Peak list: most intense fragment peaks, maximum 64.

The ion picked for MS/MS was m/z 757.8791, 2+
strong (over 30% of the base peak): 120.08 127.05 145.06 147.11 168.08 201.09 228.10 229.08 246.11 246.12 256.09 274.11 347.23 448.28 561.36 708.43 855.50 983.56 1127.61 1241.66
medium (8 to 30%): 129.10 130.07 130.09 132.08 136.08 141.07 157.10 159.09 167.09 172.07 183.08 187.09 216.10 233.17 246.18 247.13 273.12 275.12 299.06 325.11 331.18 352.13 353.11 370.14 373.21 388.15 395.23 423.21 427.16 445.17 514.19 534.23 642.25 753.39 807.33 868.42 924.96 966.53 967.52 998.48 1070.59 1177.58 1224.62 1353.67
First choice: [Carbamidomethyl]-DTNGSQFFITTVK
Confidence in the match: tentative
Other possibilities: D[Carbamidomethyl]TNGSQFFITTVK [doubtful]
The doubt is over which residue is modified.
Annotated peaks for the leading candidate: 120.08 -> imm F, 129.10 -> y1-H2O, 130.09 -> y1-NH3, 145.06 -> a1, 147.11 -> y1, 172.07 -> internal NG, 216.10 -> internal TN, 246.11 -> a2, 246.18 -> y2, 256.09 -> b2-H2O, 273.12 -> internal TNG, 347.23 -> y3, 370.14 -> b3-H2O, 388.15 -> b3, 423.21 -> internal QFF, 427.16 -> b4-H2O, 445.17 -> b4, 448.28 -> y4, 514.19 -> b5-H2O, 561.36 -> y5, 642.25 -> b6-H2O, 708.43 -> y6, 807.33 -> b7, 855.50 -> y7, 966.53 -> y8-NH3, 983.56 -> y8, 1070.59 -> y9, 1127.61 -> y10, 1224.62 -> y11-NH3, 1241.66 -> y11

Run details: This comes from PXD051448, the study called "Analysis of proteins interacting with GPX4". The biological material was derived from Homo sapiens. For digestion, trypsin was used. The instrument in this experiment was LTQ Orbitrap; ions were fragmented by HCD.